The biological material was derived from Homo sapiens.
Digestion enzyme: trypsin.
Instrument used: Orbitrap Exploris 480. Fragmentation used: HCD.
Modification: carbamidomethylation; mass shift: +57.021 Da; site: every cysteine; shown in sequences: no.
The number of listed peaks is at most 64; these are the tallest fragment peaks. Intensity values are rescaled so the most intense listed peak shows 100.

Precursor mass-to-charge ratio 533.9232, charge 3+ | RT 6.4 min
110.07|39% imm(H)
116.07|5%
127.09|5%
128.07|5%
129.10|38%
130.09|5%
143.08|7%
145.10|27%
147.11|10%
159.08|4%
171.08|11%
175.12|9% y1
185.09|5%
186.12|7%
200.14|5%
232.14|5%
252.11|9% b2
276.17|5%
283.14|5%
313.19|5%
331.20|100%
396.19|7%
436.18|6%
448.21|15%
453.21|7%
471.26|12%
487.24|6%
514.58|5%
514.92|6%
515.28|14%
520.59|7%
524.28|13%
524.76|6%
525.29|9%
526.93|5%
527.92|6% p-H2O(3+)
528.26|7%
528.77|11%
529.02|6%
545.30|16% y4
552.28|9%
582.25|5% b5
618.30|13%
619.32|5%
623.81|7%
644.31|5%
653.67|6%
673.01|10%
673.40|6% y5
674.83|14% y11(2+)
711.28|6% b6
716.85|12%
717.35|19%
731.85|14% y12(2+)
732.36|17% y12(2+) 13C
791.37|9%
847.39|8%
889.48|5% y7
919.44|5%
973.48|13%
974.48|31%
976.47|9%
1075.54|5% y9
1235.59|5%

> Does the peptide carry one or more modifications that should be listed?
No reportable modification.

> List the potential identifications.
HNLCGESEKEQIR
Confidence: high, 99%